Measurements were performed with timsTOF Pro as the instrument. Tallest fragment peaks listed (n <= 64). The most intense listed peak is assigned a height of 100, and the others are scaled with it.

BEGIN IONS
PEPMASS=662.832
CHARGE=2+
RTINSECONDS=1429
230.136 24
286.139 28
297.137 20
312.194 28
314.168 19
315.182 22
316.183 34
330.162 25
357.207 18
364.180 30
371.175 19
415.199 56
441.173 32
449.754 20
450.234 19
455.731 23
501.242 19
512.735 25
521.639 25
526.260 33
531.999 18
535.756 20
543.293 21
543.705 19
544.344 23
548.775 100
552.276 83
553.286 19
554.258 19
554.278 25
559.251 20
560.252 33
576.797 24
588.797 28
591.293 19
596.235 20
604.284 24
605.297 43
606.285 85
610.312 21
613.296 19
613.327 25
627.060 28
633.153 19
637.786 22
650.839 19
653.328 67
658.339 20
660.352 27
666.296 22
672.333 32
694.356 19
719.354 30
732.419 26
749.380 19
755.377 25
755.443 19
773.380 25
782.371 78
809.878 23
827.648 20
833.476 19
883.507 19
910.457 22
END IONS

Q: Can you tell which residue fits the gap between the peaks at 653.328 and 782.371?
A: Gap 129.043: glutamate (E), residue mass 129.043.

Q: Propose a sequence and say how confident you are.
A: IDWKETPEAHV 0.99

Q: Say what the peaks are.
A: b3 = 415.199 | y8²⁺ = 455.731 | b4-NH3 = 526.260 | b9²⁺ = 535.756 | b4 = 543.293 | y9²⁺ = 548.775 | y5 = 552.276 | int(DWKE) = 559.251 | b10²⁺ = 604.284 | y10²⁺ = 606.285 | y6 = 653.328 | b5 = 672.333 | b6-H2O = 755.377 | b6 = 773.380 | y7 = 782.371 | y8 = 910.457

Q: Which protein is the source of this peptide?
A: 17.5 kDa class I heat shock protein-like (LOC101513658, A0A1S2XNB4, Cicer arietinum), residues 48 to 58; it is shared, with other genes numbering 7.

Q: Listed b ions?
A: b3, b4, b5, b6, b9 and b10.

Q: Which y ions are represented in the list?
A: y5, y6, y7, y8, y9 and y10.

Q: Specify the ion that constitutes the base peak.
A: The identity of the m/z 548.775 peak is y9²⁺: the last 9 residues (WKETPEAHV), charge 2+.